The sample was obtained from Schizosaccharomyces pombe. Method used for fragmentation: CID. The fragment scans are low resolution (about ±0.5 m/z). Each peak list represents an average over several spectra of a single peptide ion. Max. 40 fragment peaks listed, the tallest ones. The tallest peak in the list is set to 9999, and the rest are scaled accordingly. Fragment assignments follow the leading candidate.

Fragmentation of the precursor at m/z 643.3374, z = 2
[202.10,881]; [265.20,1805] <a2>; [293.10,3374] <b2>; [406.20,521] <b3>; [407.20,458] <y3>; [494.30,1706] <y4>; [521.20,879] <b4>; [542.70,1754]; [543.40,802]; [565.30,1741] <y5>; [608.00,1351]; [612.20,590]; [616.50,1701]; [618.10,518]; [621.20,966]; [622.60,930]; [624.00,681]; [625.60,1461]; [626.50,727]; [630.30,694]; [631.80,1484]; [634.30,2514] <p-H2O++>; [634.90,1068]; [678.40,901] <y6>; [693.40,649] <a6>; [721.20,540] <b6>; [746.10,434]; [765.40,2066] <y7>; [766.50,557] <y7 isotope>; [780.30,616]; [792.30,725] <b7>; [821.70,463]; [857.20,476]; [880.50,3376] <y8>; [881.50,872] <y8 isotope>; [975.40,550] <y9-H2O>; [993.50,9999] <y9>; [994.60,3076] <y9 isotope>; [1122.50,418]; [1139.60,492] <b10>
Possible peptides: {"YELDSLASFLK": "99%"}
Monoisotopic mass: 1284.6602 Da
Cleavages seen: 8 of 10
Species: Schizosaccharomyces pombe
Stretches of unproven order: Y1-E2, F9-L10